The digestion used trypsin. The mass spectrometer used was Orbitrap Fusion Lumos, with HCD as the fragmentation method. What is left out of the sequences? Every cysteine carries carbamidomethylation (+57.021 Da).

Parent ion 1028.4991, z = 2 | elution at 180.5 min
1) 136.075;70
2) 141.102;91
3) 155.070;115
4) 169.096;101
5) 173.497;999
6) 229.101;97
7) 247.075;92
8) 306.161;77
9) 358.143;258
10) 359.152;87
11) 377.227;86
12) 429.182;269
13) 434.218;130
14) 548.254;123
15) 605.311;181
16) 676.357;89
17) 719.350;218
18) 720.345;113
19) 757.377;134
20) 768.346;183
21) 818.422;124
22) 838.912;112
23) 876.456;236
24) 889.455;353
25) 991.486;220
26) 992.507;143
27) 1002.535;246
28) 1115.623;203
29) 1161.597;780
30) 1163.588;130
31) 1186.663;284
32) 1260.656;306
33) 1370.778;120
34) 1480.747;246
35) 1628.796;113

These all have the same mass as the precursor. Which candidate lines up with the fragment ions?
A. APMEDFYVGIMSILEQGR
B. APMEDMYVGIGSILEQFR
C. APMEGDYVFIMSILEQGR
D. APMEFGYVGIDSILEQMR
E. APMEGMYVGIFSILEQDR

D - APMEFGYVGIDSILEQMR.

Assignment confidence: 99%
Marked peaks: 136.075 = immonium Y, 141.102 = a2+, 169.096 = b2+, 306.161 = y2+, 358.143 = int PME, 429.182 = b4+, 434.218 = y3+, 676.357 = y5+, 876.456 = y7+, 991.486 = y8+, 1161.597 = y10+, 1260.656 = y11+, 1480.747 = y13+